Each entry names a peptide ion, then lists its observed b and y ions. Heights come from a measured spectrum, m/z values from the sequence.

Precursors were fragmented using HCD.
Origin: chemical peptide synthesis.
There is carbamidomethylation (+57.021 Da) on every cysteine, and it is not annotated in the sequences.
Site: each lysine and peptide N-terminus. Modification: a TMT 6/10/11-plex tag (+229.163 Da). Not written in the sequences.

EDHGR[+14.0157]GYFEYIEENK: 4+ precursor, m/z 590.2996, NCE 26
245.663 6 = y2^2+
310.184 3 = y3^2+
374.706 3 = y4^2+
376.276 20 = y1
431.248 2 = y5^2+
445.549 11 = b9^3+
474.240 5 = b2
490.319 38 = y2
499.904 16 = b10^3+
529.764 1 = b7^2+
537.598 1 = b11^3+
577.301 2 = y7^2+
580.612 6 = b12^3+
603.299 3 = b8^2+
619.361 33 = y3
623.627 1 = b13^3+
667.820 50 = b9^2+
668.320 39 = b4
748.404 28 = y4
749.352 100 = b10^2+
805.894 36 = b11^2+
861.488 1 = y5
870.415 19 = b12^2+
934.936 3 = b13^2+

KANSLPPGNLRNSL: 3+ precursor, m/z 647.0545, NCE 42
132.102 2 = y1
219.134 3 = y2
294.218 10 = b1^2+
329.736 12 = b2^2+
386.758 78 = b3^2+
430.274 100 = b4^2+
435.743 10 = y8^2+
484.270 9 = y9^2+
486.816 38 = b5^2+
489.278 5 = y4
535.342 5 = b6^2+
587.428 9 = b1
602.362 3 = y5
612.379 3 = b8^2+
658.465 4 = b2
669.401 6 = b9^2+
716.405 4 = y6
725.943 2 = b10^2+
772.508 15 = b3
773.426 14 = y7
859.540 17 = b4
870.479 53 = y8
967.532 58 = y9
972.624 7 = b5
1080.616 2 = y10
1167.648 2 = y11
1352.728 3 = y13

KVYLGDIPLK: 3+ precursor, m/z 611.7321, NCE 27
293.710 18 = y3^2+
294.218 4 = b1^2+
343.752 3 = b2^2+
376.276 7 = y1
425.284 9 = b3^2+
481.826 15 = b4^2+
489.360 3 = y2
510.336 4 = b5^2+
567.850 80 = b6^2+
586.413 64 = y3
623.884 9 = y9^2+
624.392 100 = b7^2+
672.918 4 = b8^2+
699.497 20 = y4
729.460 3 = b9^2+
871.545 5 = y6
1134.692 2 = b6
1147.692 2 = y8
1247.776 4 = b7

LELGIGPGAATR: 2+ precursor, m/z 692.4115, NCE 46
175.119 69 = y1
276.167 10 = y2
315.172 5 = y7^2+
343.254 60 = b1
347.204 7 = y3
418.241 5 = y4
472.297 86 = b2
475.262 3 = y5
572.315 15 = y6
585.381 29 = b3
629.337 19 = y7
642.402 100 = b4
742.421 7 = y8
755.486 23 = b5
799.442 19 = y9
812.508 45 = b6
909.561 1 = b7
912.526 22 = y10
966.582 7 = b8
1037.619 2 = b9
1041.569 11 = y11

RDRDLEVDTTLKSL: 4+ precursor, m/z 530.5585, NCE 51
132.102 56 = y1
219.134 51 = y2
251.153 19 = b2^2+
258.147 58 = b4^3+
329.203 36 = b3^2+
338.856 42 = b6^3+
386.717 40 = b4^2+
410.221 32 = b8^3+
443.259 15 = b5^2+
501.298 27 = b2
507.780 83 = b6^2+
557.314 32 = b7^2+
576.392 96 = y3
614.828 100 = b8^2+
657.399 6 = b3
689.476 23 = y4
772.426 8 = b4

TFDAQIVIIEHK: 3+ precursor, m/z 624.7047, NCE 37
257.171 22 = y2^2+
321.692 7 = y3^2+
331.218 3 = b1
376.276 40 = y1
378.234 8 = y4^2+
434.776 5 = y5^2+
478.286 4 = b2
484.311 2 = y6^2+
513.335 52 = y2
593.313 27 = b3
642.377 39 = y3
664.350 22 = b4
755.461 38 = y4
792.409 100 = b5
868.545 26 = y5
905.493 49 = b6
967.614 10 = y6
1004.561 31 = b7
1080.698 1 = y7
1117.646 10 = b8
1230.729 2 = b9
1359.772 1 = b10

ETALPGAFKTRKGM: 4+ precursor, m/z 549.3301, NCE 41
150.058 3 = y1
359.213 16 = b1
411.247 2 = y5^2+
442.609 2 = y7^3+
460.260 45 = b2
466.288 1 = y8^3+
485.295 1 = y9^3+
517.646 53 = y10^3+
531.298 100 = b3
544.328 3 = b11^3+
555.341 5 = y11^3+
564.338 7 = y3
579.020 1 = y12^3+
589.876 2 = y6^2+
612.703 4 = y13^3+
644.382 36 = b4
663.410 5 = y7^2+
687.413 2 = b9^2+
698.929 13 = y8^2+
727.439 17 = y9^2+
775.966 65 = y10^2+
798.456 3 = b6
832.508 3 = y11^2+
868.026 2 = y12^2+
869.493 2 = b7
918.550 3 = y13^2+

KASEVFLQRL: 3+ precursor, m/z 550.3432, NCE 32
132.102 5 = y1
288.203 5 = y2
294.218 21 = b1^2+
329.736 17 = b2^2+
373.252 16 = b3^2+
416.262 5 = y3
437.774 54 = b4^2+
487.308 54 = b5^2+
529.346 10 = y4
560.842 100 = b6^2+
617.384 44 = b7^2+
676.414 14 = y5
681.413 19 = b8^2+
775.482 14 = y6
904.525 4 = y7
1062.594 4 = y9

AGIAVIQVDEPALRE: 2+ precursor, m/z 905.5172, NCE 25
301.207 14 = b1
304.162 4 = y2
358.229 6 = b2
417.246 2 = y3
471.313 29 = b3
542.350 22 = b4
585.336 57 = y5
641.418 26 = b5
714.378 100 = y6
754.502 19 = b6
829.405 6 = y7
831.991 22 = b14^2+
882.561 7 = b7
928.473 4 = y8
981.629 5 = b8
1056.532 6 = y9
1096.656 28 = b9
1169.616 4 = y10
1225.699 6 = b10
1268.684 1 = y11
1339.722 1 = y12

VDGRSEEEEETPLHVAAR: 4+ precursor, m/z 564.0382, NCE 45
175.119 70 = y1
246.156 10 = y2
277.164 37 = y5^2+
317.193 58 = y3
329.198 8 = b4^2+
329.239 12 = b1
333.706 3 = y6^2+
372.714 4 = b5^2+
382.232 4 = y7^2+
416.262 100 = y4
432.756 1 = y8^2+
437.235 16 = b6^2+
444.266 43 = b2
501.287 5 = b3
501.756 29 = b7^2+
553.320 75 = y5
566.278 55 = b8^2+
630.799 80 = b9^2+
657.388 2 = b4
666.405 23 = y6
695.320 71 = b10^2+
744.420 1 = b5
745.844 18 = b11^2+
763.457 28 = y7
794.370 5 = b12^2+
850.912 2 = b13^2+
864.505 3 = y8
873.463 2 = b6
993.548 2 = y9
1002.505 1 = b7
1131.548 4 = b8
1260.591 5 = b9
1389.633 4 = b10

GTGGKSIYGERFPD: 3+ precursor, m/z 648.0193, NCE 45
134.045 2 = y1
231.098 100 = y2
287.192 17 = b1
378.166 10 = y3
388.239 10 = b2
430.274 16 = b5^2+
445.261 6 = b3
473.790 41 = b6^2+
502.282 9 = b4
530.332 35 = b7^2+
534.267 20 = y4
611.863 15 = b8^2+
640.374 13 = b9^2+
704.895 20 = b10^2+
720.331 10 = y6
749.399 2 = y11^2+
777.909 2 = y12^2+
883.394 11 = y7
996.479 5 = y8
1083.510 7 = y9

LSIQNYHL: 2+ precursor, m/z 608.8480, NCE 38
132.102 1 = y1
269.161 66 = y2
343.254 14 = b1
430.286 29 = b2
432.224 5 = y3
543.301 4 = b7^2+
543.370 35 = b3
546.267 3 = y4
671.429 53 = b4
674.326 1 = y5
785.472 100 = b5
874.442 2 = y7
948.535 38 = b6

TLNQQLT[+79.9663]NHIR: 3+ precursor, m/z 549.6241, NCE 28
175.119 57 = y1
213.135 6 = y3^2+
270.156 20 = y4^2+
288.203 65 = y2
331.218 28 = b1
425.262 25 = y3
444.302 70 = b2
539.305 33 = y4
558.345 100 = b3
680.335 7 = b9^2+
686.403 52 = b4
720.319 16 = y5
814.462 36 = b5
833.403 16 = y6